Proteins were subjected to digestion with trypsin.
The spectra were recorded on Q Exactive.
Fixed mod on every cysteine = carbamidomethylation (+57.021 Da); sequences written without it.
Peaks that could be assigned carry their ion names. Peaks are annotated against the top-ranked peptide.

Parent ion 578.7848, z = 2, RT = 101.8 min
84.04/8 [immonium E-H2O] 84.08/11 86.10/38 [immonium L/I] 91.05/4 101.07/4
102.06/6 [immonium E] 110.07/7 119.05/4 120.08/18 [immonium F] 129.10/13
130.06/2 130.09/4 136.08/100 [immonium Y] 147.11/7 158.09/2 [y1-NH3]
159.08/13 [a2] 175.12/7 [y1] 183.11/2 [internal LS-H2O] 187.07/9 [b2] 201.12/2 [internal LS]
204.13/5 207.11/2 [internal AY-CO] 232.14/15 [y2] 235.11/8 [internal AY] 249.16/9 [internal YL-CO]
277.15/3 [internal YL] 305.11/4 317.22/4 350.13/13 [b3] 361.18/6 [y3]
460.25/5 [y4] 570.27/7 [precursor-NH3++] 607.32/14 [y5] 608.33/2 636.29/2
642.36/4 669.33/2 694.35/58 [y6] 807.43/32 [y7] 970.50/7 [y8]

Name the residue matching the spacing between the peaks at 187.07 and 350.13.
Taking the difference yields 163.06, in agreement with tyrosine (Y), residue mass 163.06.

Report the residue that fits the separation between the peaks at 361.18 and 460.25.
Observed 99.07, residue mass 99.07, matched to valine (V).

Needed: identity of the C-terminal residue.
The residue is arginine (R).

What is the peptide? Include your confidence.
DAYLSFVEGR
How sure: near certain

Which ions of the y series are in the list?
y1, y2, y3, y4, y5, y6, y7 and y8.

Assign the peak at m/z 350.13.
It is b3 at m/z 350.13: the first 3 residues (DAY), charge 1+.

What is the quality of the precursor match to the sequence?
The mass error is -0.9 ppm, as the calculated m/z is 578.7853.

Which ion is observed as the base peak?
That's immonium Y at m/z 136.08, in other words the immonium ion of tyrosine.